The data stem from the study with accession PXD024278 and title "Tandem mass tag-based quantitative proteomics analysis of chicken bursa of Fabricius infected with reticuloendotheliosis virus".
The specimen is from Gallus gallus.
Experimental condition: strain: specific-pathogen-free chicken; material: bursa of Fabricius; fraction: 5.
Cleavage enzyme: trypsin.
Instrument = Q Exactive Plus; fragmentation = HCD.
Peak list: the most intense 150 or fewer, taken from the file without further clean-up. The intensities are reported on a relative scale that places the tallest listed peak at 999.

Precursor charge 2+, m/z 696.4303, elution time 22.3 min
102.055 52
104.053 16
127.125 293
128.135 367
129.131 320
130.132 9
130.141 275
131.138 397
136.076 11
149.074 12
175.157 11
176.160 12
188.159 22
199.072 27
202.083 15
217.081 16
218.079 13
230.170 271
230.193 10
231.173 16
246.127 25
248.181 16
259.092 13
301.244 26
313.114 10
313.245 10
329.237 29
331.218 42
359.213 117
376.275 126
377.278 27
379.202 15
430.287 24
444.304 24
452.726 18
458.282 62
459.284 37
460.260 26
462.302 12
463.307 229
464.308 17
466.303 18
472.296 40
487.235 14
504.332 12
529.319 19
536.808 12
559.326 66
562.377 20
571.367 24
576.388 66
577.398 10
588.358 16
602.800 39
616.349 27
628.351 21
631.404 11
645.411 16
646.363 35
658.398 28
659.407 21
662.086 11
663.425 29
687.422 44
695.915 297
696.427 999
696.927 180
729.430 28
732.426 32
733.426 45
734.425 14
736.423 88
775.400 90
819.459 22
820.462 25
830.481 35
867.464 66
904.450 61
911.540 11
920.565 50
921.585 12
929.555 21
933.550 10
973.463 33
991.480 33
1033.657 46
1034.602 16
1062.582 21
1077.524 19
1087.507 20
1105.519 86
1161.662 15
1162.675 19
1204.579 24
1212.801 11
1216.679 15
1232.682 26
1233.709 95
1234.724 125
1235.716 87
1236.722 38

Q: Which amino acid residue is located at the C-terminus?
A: K, lysine.

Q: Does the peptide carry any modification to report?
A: Yes, list a TMT 6/10/11-plex tag on the N-terminus and a TMT 6/10/11-plex tag on K9.

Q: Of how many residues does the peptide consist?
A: Its length is 9 residues.

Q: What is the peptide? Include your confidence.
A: [+229.1629]-EIGSLTVSK[+229.1629]
Assignment confidence: near certain

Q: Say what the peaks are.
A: p(2+) 696.427 | reporter ion 131.138 | reporter ion 128.135 | reporter ion 129.131 | reporter ion 127.125 | reporter ion 130.141 | intact tag 230.170 | y2 463.307 | p(2+) iso1 696.927 | y1 376.275 | b1 359.213 | imm E 102.055 | y7 920.565 | y8 1033.657 | p-H2O(2+) 687.422 | a1 331.218 | b2 472.296 | b6 830.481 | y4 663.425 | b5 729.430 | b4 616.349 | y1 iso1 377.278 | a2 444.304 | b7 929.555 | y3 562.377 | b3 529.319 | y2 iso1 464.308 | y4-H2O 645.411 | intact tag iso1 231.173 | a4 588.358 | b7-H2O 911.540 | reporter ion 130.132
Looks chimeric with: [+229.1629]-VELSPMQK[+229.1629] [z=2] - b2 458.282 | y2 504.332 | b3 571.367 | b4 658.398 | y4 732.426 | y5 819.459